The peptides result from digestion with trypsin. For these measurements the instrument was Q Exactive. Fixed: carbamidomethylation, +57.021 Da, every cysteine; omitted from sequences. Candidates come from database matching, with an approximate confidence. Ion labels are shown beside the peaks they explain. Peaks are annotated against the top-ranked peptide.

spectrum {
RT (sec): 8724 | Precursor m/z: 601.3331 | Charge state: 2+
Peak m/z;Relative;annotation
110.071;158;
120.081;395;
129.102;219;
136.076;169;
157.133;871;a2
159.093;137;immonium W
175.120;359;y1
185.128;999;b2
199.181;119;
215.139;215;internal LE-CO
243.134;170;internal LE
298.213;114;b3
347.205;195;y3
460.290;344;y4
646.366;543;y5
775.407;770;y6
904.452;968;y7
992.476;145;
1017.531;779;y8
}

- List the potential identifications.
  ALLEEWIATR
Chance of being right: 99%
Other contenders: none close

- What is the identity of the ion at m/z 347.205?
  Peak at m/z 347.205, assigned y3: the last 3 residues (ATR), charge 1+.

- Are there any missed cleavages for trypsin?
  There are none.